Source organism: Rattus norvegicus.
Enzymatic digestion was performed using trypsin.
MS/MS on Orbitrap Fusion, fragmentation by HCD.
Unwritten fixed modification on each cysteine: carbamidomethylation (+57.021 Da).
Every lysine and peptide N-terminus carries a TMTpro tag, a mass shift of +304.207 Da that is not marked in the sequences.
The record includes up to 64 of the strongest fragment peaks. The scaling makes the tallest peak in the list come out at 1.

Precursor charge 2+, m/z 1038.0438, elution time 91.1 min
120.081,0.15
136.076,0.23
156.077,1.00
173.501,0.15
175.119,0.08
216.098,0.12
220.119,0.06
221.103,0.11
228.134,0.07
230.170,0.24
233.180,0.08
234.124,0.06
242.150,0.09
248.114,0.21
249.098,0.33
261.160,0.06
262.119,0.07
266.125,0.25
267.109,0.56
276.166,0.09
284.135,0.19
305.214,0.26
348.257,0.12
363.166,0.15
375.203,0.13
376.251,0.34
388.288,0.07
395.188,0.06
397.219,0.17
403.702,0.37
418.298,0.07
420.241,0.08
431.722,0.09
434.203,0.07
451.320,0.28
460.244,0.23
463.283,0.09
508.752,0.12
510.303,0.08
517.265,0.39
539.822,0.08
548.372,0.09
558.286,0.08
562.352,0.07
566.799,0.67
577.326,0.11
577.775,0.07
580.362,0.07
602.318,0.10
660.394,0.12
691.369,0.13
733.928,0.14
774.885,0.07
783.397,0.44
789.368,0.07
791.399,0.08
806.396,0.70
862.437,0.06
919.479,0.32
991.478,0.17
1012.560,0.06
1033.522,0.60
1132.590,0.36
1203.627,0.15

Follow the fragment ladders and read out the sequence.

The precursor is at m/z 1038.0438, its charge is 2+, and its neutral mass is 2074.073 Da.

y-ion series, C-terminus onward, starting at 19.018 (water plus a proton):
y1 156.077: +137.059 = H
y2 284.135: +128.058 = Q
y3 397.219: +113.084 = L/I
y4 510.303: +113.084 = L/I
The gap from the last y ion to the whole peptide (MH+) is 1564.78, which corresponds to a gap of unknown composition

b ladder from the N-terminus, baseline proton = 1.007:
b1 376.251: +375.244 = A with the terminal +304.21
b2 463.283: +87.032 = S
b3 577.326: +114.043 = N
b4 691.369: +114.043 = N
b5 806.396: +115.027 = D
b6 919.479: +113.083 = L/I
b7 1033.522: +114.043 = N
b8 1132.590: +99.068 = V
b9 1203.627: +71.037 = A

Joining the ladders at b 1203.627 and y 510.303: 362.16 = a gap of unknown composition

So far the sequence reads ASNNDLNVA[362.16]LLQH, with masses in place of the unread parts. Mass does not tell L from I, so L stands for either.

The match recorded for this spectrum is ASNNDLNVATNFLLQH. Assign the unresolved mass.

362.16: TNF, 362.159 by calculation
Whole peptide: calculated 2074.077 Da, measured 2074.073.

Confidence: 99%
Assigned peaks: {"156.077": "y_1", "284.135": "y_2", "397.219": "y_3", "510.303": "y_4", "376.251": "b_1", "463.283": "b_2", "577.326": "b_3", "691.369": "b_4", "806.396": "b_5", "919.479": "b_6", "1033.522": "b_7", "1132.590": "b_8", "1203.627": "b_9", "266.125": "y_2-H2O", "267.109": "y_2-NH3", "789.368": "b_5-NH3", "348.257": "a_1", "216.098": "internal TN", "228.134": "internal LN", "234.124": "internal NF-CO", "242.150": "internal LQ", "261.160": "internal FL", "262.119": "internal NF", "363.166": "internal TNF", "375.203": "internal NFL", "434.203": "internal ATNF", "120.081": "imm F", "305.214": "tag ion"}